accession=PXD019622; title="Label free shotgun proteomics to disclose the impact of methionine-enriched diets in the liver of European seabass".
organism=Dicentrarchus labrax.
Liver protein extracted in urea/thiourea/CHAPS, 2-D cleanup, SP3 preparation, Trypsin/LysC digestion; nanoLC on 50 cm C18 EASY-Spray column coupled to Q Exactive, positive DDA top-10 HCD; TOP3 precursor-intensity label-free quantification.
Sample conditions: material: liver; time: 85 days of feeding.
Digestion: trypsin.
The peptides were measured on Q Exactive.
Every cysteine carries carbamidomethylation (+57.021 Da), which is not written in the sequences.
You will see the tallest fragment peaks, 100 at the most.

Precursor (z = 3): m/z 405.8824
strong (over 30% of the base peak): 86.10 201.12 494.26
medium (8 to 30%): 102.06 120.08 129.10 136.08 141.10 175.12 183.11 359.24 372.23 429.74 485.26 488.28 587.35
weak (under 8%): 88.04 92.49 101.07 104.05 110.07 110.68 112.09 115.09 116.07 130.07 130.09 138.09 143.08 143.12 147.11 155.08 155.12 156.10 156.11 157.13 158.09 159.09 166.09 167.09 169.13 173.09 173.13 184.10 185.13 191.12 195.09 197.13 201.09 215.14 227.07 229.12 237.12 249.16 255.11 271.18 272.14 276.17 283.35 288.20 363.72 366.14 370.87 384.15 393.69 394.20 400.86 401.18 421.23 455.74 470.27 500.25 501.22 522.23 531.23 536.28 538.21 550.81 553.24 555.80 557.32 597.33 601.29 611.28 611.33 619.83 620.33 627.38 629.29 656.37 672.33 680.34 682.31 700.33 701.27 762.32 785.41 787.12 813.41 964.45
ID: DLEDRVEALR
Match confidence: very strong
Close rivals: n/a
Mods: none
Error: -0.1 ppm
Bonds covered: 9 of 9
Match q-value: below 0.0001
Protein match: Glucosidase 2 subunit beta (prkcsh, A0A8P4GI38)
Location: 185-194
Neutral mass: 1214.625 Da
Order not fixed by the main ion series: none
Identified fragments: L/I immonium at 86.10 | a1 at 88.04 | E immonium at 102.06 | R-NH3 immonium at 112.09 | internal-AL-CO at 157.13 | y1-NH3 at 158.09 | internal-EA-CO at 173.09 | y1 at 175.12 | internal-AL at 185.13 | internal-EA at 201.09 | a2 at 201.12 | b2 at 229.12 | y2-NH3 at 271.18 | internal-DR at 272.14 | y2 at 288.20 | y3 at 359.24 | y6-NH3++ at 363.72 | y6++ at 372.23 | internal-EDR at 401.18 | y7-NH3++ at 421.23 | y7++ at 429.74 | y4-H2O at 470.27 | y8-H2O++ at 485.26 | y4 at 488.28 | y8++ at 494.26 | internal-EDRV at 500.25 | y9++ at 550.81 | y5 at 587.35 | a5 at 601.29 | b5-H2O at 611.28 | b5 at 629.29